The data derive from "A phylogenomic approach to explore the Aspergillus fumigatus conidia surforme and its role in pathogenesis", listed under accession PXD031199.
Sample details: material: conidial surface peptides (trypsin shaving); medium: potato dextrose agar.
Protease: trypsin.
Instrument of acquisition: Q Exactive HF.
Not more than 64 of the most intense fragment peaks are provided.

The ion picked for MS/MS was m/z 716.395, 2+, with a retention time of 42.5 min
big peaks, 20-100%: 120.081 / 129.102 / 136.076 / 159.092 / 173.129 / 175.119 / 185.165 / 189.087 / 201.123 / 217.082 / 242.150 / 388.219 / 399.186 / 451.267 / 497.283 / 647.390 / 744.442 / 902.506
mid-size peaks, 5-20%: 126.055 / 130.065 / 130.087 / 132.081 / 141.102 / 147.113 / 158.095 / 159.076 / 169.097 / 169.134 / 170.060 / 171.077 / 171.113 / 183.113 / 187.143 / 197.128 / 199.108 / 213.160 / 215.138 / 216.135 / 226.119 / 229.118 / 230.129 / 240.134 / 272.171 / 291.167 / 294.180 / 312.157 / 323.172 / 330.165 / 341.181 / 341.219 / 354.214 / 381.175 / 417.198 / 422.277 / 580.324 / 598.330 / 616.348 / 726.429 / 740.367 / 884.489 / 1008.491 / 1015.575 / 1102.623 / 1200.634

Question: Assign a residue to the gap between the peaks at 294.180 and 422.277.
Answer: The spacing comes out at 128.097. That corresponds to lysine (K), residue mass 128.095.

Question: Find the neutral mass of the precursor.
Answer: It comes to 1430.775 Da, via (m/z − 1.00728) × 2.

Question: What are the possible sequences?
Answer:
#1 SEISLGTPPQKFK	99%

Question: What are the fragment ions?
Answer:
744.44  y6+
217.08  b2+
129.10  y1-H2O+
451.27  internal-PPQK
189.09  a2+
902.51  y8+
399.19  b4-H2O+
120.08  immonium F
647.39  y5+
147.11  y1+
1102.62  y10+
330.17  b3+
130.09  y1-NH3+
323.17  internal-PPQ
417.20  b4+
354.21  internal-PQK
422.28  y3+
884.49  y8-H2O+
312.16  b3-H2O+
294.18  y2+
598.33  internal-PPQKF

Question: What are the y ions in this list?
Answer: y1, y2, y3, y5, y6, y8 and y10.

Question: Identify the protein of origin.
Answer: Vacuolar protease A (pep2, O42630, Aspergillus fumigatus), residues 87 to 99 (shared; other genes: 4).